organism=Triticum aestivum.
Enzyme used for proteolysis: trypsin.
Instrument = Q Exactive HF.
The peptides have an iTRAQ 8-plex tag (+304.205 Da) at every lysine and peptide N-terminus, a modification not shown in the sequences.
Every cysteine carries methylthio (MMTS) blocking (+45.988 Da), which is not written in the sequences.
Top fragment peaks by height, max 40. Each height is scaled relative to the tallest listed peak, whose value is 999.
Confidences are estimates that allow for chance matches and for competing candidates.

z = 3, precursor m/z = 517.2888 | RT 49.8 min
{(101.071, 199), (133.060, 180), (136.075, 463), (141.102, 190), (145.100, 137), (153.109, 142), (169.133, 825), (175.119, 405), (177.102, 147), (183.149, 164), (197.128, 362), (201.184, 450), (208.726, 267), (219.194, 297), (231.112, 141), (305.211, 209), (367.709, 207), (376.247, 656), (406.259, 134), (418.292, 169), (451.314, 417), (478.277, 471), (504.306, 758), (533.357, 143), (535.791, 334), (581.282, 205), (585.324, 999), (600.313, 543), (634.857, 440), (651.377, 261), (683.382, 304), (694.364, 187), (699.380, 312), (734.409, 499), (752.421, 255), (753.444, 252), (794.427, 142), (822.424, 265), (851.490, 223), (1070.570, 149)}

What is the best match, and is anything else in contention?
AQFTVVCK (0.90)

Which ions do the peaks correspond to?
101.071 -> imm(Q), 305.211 -> intact tag, 376.247 -> b1, 451.314 -> y1, 504.306 -> b2, 600.313 -> y2, 651.377 -> b3, 699.380 -> y3, 734.409 -> b4-H2O, 752.421 -> b4, 851.490 -> b5